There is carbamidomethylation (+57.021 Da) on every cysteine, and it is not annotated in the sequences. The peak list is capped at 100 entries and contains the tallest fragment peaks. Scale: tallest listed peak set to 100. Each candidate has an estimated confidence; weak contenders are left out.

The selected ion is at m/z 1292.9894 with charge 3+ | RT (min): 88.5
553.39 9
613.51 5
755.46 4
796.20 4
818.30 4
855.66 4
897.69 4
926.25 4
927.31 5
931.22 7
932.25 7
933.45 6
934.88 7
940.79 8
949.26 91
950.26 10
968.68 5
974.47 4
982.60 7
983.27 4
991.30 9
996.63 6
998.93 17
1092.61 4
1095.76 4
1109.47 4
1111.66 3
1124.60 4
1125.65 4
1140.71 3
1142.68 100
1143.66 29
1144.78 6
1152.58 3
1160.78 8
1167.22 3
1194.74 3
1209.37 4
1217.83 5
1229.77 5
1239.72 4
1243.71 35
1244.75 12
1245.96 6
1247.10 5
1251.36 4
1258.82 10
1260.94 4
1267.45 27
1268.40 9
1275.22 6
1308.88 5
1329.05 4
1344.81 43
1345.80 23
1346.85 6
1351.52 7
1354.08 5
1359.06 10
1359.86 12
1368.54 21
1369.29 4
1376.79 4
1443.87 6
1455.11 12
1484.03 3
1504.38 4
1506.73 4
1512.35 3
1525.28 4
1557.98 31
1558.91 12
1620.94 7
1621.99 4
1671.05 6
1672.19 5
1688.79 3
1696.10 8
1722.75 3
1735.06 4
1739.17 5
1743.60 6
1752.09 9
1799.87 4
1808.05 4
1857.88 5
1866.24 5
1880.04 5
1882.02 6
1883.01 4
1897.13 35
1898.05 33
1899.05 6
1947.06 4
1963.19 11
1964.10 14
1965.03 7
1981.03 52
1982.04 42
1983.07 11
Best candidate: ELKQENIINFFEDNFVPEINVTTPSQNEVLEVK, 0.99
PTMs: none | Chemical formula: C174H270N42O58 | Bonds covered: 15 of 32 | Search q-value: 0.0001 | Stretches of unproven order: E1-I7, N9-F10, E12-D13, P17-E18, P24-L30, E31-K33
Matched peaks: b_7 = 855.66 | y_17++ = 949.26 | b_8 = 968.68 | b_16++ = 991.30 | y_18++ = 998.93 | y_10-NH3 = 1125.65 | y_10 = 1142.68 | y_10 iso1 = 1143.66 | b_19++ = 1160.78 | b_20++ = 1217.83 | b_10 = 1229.77 | y_11 = 1243.71 | y_11 iso1 = 1244.75 | y_22++ = 1251.36 | b_21++ = 1267.45 | y_12 = 1344.81 | y_12 iso1 = 1345.80 | b_23++ = 1368.54 | b_11 = 1376.79 | y_13 = 1443.87 | y_25++ = 1455.11 | y_14 = 1557.98 | y_14 iso1 = 1558.91 | b_13 = 1620.94 | b_13 iso1 = 1621.99 | y_15 = 1671.05 | y_15 iso1 = 1672.19 | b_14 = 1735.06 | b_30++ = 1752.09 | y_17-NH3 = 1880.04 | b_15 = 1882.02 | b_15 iso1 = 1883.01 | y_17 = 1897.13 | y_17 iso1 = 1898.05 | b_16 = 1981.03 | b_16 iso1 = 1982.04

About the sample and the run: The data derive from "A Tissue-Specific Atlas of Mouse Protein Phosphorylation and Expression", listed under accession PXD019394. Sampled organism(s): Mus musculus. Sample conditions: run type: fraction series; material: brain; extract: whole proteome, in-gel tryptic digest; fraction: 5. The proteins were cleaved with trypsin. Instrument: LTQ Orbitrap (fragmentation by CID). Low-resolution MS/MS; allow 0.5 m/z on fragment masses.